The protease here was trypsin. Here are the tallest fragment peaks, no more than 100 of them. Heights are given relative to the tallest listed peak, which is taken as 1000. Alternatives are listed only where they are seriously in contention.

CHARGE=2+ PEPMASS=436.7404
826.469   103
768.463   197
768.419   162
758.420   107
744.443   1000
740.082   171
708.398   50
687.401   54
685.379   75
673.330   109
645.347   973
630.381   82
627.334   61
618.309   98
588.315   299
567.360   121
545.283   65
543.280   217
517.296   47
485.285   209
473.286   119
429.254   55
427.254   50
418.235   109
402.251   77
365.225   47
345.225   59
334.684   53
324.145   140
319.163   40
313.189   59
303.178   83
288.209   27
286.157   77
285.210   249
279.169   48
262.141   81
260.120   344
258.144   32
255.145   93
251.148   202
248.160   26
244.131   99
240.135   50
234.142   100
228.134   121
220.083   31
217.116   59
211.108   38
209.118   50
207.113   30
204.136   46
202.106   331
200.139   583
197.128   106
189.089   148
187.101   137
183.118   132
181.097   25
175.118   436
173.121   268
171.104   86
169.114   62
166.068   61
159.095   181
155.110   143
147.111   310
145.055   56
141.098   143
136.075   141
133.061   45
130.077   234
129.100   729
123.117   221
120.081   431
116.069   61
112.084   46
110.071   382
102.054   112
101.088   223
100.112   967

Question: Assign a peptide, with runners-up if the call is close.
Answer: NIGWVGAR (very high)

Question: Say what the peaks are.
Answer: [(645.35, "y6"), (200.14, "a2"), (175.12, "y1"), (588.32, "y5"), (228.13, "b2"), (758.42, "y7"), (303.18, "y3"), (402.25, "y4"), (286.16, "y5-NH3^2+"), (627.33, "b6"), (211.11, "b2-NH3")]